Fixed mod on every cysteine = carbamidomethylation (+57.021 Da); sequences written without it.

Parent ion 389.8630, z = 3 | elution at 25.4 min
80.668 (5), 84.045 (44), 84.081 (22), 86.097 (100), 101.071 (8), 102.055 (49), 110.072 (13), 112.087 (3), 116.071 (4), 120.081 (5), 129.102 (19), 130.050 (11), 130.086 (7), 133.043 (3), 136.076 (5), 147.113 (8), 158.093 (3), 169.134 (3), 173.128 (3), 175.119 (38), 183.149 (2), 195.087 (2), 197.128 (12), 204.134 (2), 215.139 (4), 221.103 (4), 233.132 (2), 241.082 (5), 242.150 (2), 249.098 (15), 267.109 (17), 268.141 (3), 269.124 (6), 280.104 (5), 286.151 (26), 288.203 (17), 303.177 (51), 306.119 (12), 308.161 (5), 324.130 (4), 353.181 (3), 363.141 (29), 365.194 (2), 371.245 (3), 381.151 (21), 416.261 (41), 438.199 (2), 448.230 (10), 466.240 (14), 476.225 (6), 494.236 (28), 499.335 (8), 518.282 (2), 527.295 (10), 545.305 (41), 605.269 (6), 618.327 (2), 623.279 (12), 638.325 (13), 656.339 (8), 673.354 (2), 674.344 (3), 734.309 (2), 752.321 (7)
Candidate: EHGGLEEIQR, high
Modified residues: none
Chemical formula: C48H78N16O18
Precursor error: -0.7 ppm
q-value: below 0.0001
Observed mass: 1166.567 Da
Fragment matches:
mz,ion
84.045,imm E-H2O
86.097,imm L/I
101.071,imm Q
102.055,a1
110.072,imm H
112.087,imm R-NH3
158.093,y1-NH3
175.119,y1
195.087,internal-HG
242.150,internal-IQ
249.098,b2-H2O
267.109,b2
286.151,y2-NH3
303.177,y2
306.119,b3-H2O
324.130,b3
363.141,b4-H2O
365.194,internal-HGGL
381.151,b4
416.261,y3
466.240,a5
476.225,b5-H2O
494.236,b5
527.295,y4-H2O
545.305,y4
605.269,b6-H2O
623.279,b6
656.339,y5-H2O
674.344,y5
734.309,b7-H2O
752.321,b7

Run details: The sample analysed here came from Schistosoma mansoni. Peptides were produced with trypsin as the protease.